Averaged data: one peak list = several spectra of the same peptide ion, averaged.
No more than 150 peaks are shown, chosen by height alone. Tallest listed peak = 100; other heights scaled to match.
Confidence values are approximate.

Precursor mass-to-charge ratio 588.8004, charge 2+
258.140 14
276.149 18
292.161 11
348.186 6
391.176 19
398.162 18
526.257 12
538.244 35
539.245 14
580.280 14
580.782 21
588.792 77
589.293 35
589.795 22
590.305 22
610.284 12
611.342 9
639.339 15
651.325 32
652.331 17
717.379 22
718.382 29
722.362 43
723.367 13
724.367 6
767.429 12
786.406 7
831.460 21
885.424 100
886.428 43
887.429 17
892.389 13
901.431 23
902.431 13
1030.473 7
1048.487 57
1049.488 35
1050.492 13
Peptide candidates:
1) KYYAIFDEK (99%)
Modifications: none; Chemical formula: C57H81N11O16; Calculated mass: 1175.5863 Da
Matched peaks: 276.149 = y2 +EK; 391.176 = y3 +D; 538.244 = y4 +F; 651.325 = y5 +I; 722.362 = y6 +A; 885.424 = y7 +Y; 1048.487 = y8 +Y; 292.161 = b2 +KY; 526.257 = b4 +YA; 639.339 = b5 +I; 786.406 = b6 +F; 901.431 = b7 +D; 1030.473 = b8 +E; 258.140 = y2-H2O; 611.342 = a5; 580.280 = prec-NH3++; 588.792 = prec++; 348.186 = int(YAI); 398.162 = int(YYA); 539.245 = y4 13C; 589.293 = prec++ 13C; 589.795 = prec++ 13C2; 590.305 = prec++ 13C3; 652.331 = y5 13C; 723.367 = y6 13C; 724.367 = y6 13C2; 886.428 = y7 13C; 887.429 = y7 13C2; 902.431 = b7 13C; 1049.488 = y8 13C; 1050.492 = y8 13C2

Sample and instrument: Sample: Zea mays. The experiment used CID for fragmentation.